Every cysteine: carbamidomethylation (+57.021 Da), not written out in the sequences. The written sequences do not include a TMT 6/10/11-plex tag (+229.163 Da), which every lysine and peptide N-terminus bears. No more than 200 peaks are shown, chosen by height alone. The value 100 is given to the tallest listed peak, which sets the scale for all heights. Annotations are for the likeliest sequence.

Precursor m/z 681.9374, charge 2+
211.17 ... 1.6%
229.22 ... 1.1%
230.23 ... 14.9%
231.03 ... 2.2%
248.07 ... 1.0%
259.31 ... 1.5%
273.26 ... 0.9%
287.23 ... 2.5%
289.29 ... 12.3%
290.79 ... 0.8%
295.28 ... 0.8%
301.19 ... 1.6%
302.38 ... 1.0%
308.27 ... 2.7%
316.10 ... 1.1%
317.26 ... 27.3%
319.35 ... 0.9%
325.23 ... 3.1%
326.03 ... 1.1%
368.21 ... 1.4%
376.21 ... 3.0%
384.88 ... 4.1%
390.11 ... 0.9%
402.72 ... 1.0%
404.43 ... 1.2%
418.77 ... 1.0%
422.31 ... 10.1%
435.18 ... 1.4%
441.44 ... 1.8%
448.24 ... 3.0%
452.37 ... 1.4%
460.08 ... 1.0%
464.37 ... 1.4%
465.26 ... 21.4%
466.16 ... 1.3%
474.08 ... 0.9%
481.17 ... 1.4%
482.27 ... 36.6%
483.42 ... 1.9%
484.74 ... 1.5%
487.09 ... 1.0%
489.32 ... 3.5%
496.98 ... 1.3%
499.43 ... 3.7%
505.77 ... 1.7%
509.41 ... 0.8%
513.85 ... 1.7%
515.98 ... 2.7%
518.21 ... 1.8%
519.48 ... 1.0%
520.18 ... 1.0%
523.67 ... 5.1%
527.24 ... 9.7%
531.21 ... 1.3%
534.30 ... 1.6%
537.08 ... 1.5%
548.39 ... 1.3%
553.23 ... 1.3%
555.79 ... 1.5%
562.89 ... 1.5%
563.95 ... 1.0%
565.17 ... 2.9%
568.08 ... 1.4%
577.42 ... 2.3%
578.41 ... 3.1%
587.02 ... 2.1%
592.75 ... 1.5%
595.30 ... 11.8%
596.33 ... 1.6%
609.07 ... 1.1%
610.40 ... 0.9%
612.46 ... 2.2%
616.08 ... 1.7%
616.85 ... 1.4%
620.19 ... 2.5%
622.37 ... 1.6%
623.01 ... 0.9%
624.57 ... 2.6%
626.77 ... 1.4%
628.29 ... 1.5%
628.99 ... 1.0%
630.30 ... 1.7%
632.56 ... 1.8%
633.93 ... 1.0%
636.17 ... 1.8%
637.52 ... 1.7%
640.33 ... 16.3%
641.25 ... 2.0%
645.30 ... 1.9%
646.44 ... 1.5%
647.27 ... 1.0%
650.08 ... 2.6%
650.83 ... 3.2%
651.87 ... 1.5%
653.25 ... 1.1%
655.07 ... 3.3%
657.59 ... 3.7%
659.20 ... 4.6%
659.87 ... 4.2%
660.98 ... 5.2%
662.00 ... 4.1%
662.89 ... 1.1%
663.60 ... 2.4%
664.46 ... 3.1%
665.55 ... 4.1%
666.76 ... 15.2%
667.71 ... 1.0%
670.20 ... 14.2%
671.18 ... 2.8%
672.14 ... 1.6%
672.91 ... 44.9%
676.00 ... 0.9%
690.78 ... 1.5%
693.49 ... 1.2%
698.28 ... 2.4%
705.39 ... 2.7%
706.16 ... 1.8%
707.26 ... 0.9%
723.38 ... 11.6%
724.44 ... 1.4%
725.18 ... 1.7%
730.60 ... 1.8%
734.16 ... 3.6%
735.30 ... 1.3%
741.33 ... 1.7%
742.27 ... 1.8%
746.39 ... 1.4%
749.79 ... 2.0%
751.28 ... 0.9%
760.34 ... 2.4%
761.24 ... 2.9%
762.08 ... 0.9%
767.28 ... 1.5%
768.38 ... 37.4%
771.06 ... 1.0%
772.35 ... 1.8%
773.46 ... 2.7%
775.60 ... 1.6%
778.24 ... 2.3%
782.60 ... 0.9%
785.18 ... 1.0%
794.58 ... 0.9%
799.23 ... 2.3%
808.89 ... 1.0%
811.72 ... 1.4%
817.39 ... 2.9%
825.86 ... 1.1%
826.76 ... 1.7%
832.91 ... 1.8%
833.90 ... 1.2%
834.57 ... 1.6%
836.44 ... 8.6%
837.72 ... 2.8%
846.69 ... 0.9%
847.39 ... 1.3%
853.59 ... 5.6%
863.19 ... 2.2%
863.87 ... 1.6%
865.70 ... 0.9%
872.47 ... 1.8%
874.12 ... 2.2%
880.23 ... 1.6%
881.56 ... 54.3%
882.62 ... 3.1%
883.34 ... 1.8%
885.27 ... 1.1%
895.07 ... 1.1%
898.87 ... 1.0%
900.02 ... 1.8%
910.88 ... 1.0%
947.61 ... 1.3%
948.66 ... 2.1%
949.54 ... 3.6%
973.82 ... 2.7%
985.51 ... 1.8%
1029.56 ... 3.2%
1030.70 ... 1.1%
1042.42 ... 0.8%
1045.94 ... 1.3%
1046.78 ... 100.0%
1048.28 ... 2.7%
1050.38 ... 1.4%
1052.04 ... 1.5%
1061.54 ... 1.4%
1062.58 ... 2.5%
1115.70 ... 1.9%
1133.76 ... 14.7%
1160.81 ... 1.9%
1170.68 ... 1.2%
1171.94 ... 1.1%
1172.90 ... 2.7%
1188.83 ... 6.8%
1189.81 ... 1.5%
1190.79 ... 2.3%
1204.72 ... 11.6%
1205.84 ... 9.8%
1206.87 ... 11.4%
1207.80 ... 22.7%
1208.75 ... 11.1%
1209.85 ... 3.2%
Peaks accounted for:
317.26,b1+
465.26,y4-NH3+
466.16,y4-NH3+ iso1
482.27,y4+
483.42,y4+ iso1
527.24,b3+
595.30,y5+
596.33,y5+ iso1
612.46,a4+
640.33,b4+
641.25,b4+ iso1
672.91,prec-H2O++
705.39,y6-H2O+
723.38,y6+
724.44,y6+ iso1
768.38,b5+
836.44,y7+
881.56,b6+
882.62,b6+ iso1
949.54,y8+
1029.56,y9-NH3+
1030.70,y9-NH3+ iso1
1046.78,y9+
1188.83,b9+
1189.81,b9+ iso1
Possible sequences: {"SPLIQLPPLR": "99%"}
PTMs: only the fixed ones
Molecular formula: C61[13C]4H112N15[15N]O15
Error: +0.4 ppm
Explained intensity: 48%
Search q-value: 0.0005
From protein: WASH complex subunit 4 (PAPYR_618, A0ABQ8UUT7)
Organism: Paratrimastix pyriformis
Residues whose order the peaks leave open: P7-L9

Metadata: The sample derives from Paratrimastix pyriformis. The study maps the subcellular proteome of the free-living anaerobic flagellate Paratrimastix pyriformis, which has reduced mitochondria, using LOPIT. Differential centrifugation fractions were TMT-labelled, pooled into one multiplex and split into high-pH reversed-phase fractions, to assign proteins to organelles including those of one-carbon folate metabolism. Sample details: material: cells; tmt channels: differential centrifugation subcellular fractions (LOPIT). Enzyme used for proteolysis: trypsin. Peptides were fragmented with CID and the spectra were recorded on Orbitrap Fusion. Expect fragment mass errors of up to 0.5 m/z.